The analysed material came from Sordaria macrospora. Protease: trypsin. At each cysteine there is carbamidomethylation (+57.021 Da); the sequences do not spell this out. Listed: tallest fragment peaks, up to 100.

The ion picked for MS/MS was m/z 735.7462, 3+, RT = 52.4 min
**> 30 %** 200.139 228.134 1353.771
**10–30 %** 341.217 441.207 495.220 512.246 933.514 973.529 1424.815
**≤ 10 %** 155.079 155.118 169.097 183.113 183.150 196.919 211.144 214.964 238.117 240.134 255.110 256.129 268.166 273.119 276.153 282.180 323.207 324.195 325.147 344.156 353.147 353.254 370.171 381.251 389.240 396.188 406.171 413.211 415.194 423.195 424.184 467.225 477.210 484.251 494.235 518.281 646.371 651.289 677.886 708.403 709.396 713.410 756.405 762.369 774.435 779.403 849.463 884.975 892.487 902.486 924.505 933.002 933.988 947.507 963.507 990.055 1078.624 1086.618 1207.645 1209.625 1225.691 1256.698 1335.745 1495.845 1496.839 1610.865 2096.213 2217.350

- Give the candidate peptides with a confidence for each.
  NILPASNAAPGLIAQQKELEK [0.99]

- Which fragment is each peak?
  m/z 155.08: internal PG
m/z 169.10: internal PA
m/z 183.15: internal LP-CO
m/z 200.14: a2
m/z 211.14: internal LP
m/z 228.13: b2
m/z 238.12: internal PAS-H2O
m/z 240.13: internal AAP
m/z 255.11: internal ASN-H2O
m/z 256.13: internal PAS
m/z 268.17: internal PGL
m/z 273.12: internal ASN
m/z 276.15: y2
m/z 282.18: internal LPA
m/z 323.21: b3-H2O
m/z 324.20: b3-NH3
m/z 341.22: b3
m/z 344.16: internal ASNA
m/z 370.17: internal PASN
m/z 381.25: internal PGLI
m/z 389.24: y3
m/z 441.21: internal PASNA
m/z 512.25: internal PASNAA
m/z 518.28: y4
m/z 646.37: y5
m/z 774.44: y6
m/z 902.49: y7
m/z 924.51: y18-NH3^2
m/z 933.00: y18^2
m/z 973.53: y8
m/z 1086.62: y9
m/z 1256.70: y11
m/z 1335.75: y12-H2O
m/z 1353.77: y12
m/z 1424.82: y13
m/z 1495.85: y14

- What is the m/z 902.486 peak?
  m/z 902.486 represents y7, namely the last 7 residues (QQKELEK), charge 1+.

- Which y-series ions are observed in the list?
  y2, y3, y4, y5, y6, y7, y8, y9, y11, y12, y13, y14 and y18.

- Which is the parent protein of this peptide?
  RPEL repeat protein (SMACR_07386, A0A8S8ZGV9), residues 49 to 69.